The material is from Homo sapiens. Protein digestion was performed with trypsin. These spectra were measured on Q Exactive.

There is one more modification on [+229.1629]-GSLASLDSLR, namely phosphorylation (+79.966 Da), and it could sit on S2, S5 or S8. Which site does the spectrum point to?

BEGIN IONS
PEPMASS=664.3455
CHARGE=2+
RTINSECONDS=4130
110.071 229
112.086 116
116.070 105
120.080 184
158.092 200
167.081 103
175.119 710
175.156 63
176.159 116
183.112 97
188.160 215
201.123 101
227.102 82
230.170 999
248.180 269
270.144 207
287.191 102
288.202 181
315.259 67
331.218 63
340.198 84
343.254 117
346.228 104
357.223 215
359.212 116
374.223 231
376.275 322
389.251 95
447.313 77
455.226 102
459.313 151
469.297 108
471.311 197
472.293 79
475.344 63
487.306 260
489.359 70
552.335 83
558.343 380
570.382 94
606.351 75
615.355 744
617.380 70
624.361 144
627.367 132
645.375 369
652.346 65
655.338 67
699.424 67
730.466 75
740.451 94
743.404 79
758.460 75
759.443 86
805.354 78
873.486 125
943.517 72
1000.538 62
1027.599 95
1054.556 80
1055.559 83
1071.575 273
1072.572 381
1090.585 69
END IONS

Ion evidence (b5 at 645.375, b6 at 758.460 and b7 at 873.486) fits S8, not S5. The ions b3 at 487.306, b4 at 558.343 and b5 at 645.375 fit S8 and not S2. So it is S8: [+229.1629]-GSLASLDS[+79.9663]LR.

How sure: almost certain
Fragment assignments: 175.119: y1; 288.202: y2; 287.191: b1; 374.223: b2; 487.306: b3; 558.343: b4; 645.375: b5; 758.460: b6; 873.486: b7; 158.092: y1-NH3; 357.223: y3-H3PO4; 743.404: y7-H3PO4; 943.517: y9-H3PO4; 469.297: b3-H2O; 627.367: b5-H2O; 740.451: b6-H2O; 346.228: a2; 459.313: a3; 617.380: a5; 730.466: a6; 615.355: precursor-H3PO4^2; 655.338: precursor-H2O^2; 183.112: int(SL-H2O); 201.123: int(SL); 112.086: R-NH3 immonium; 230.170: cleaved tag